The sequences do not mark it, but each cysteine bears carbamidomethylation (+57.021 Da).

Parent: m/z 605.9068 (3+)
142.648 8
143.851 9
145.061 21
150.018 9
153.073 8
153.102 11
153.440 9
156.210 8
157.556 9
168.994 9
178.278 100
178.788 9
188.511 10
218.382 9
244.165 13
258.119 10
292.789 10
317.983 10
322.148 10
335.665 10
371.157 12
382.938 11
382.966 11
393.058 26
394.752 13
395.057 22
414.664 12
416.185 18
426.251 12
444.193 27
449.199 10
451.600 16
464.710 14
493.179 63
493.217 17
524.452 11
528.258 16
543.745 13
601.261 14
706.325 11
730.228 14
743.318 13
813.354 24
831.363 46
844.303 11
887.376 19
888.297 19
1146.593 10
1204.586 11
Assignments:
730.228 y6
888.297 y8
493.179 y9++
844.303 y15++
528.258 b4
831.363 b7
416.185 b7++
464.710 b8++
493.217 b9++
543.745 b10++
601.261 b11++
145.061 y2-H3PO4
887.376 y9-H3PO4
444.193 y9-H3PO4++
813.354 b7-H2O
371.157 internal-PGTD
Proposed peptides:
* KFDHESSPGTDEDKS[+79.9663]G (prob. 90%)
Mods: phosphorylation on S15
Elemental formula: C71H107N20O34P
Error: -0.6 ppm
Share of listed intensity explained: 43%
Cleavages seen: 7 of 15
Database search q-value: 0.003
Protein match: Peptidyl-prolyl cis-trans isomerase G (PPIG, Q13427)
Protein positions: 739-754
Protein's organism: Homo sapiens
Neutral mass: 1814.699 Da
Residues whose order the peaks leave open: F2-H4, E5-S7, E12-G16

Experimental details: Species listed for the study: Homo sapiens and Mus musculus. Sample conditions: genotype: JMJD5 catalytically dead mutant. Proteolysis was carried out with trypsin. The instrument was Orbitrap Fusion Lumos, and the fragmentation method was HCD.